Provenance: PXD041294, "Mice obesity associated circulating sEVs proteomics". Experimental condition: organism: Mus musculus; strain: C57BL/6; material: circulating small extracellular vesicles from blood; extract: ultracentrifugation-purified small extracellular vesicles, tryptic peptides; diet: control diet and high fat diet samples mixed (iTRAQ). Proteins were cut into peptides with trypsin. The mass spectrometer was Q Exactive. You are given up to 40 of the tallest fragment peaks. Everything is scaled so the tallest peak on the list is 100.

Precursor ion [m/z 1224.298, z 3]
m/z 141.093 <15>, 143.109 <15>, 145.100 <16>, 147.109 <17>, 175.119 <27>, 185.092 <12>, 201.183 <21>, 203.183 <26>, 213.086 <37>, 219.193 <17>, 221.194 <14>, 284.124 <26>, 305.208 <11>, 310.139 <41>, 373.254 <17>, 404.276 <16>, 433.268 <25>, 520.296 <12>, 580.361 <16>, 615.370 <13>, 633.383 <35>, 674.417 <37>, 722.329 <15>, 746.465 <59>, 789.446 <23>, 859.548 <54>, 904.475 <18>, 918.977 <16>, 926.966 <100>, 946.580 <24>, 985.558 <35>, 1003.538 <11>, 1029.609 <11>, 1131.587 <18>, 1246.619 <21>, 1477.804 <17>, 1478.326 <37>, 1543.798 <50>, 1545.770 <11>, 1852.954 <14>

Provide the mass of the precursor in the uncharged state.
The expression (m/z − 1.00728) × 3 evaluates to 3669.872 Da.

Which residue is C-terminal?
R, that is, arginine.

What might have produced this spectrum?
[iTRAQ8plex]-QSLILSTSQTTAPDAPPDPTVDQVDDTSIVVR
Match confidence: confident, 99%

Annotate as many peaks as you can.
{"y1": 175.119, "int. PD-CO": 185.092, "int. PD": 213.086, "int. APD": 284.124, "int. PPD": 310.139, "y3": 373.254, "b1": 433.268, "b2": 520.296, "b3-H2O": 615.370, "b3": 633.383, "y6": 674.417, "b4": 746.465, "y7": 789.446, "b5": 859.548, "y8": 904.475, "y17 2+": 926.966, "b6": 946.580, "y9": 1003.538, "b7-H2O": 1029.609, "y10": 1131.587, "y11": 1246.619, "y14": 1543.798, "y17": 1852.954}

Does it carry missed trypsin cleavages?
Count: 0.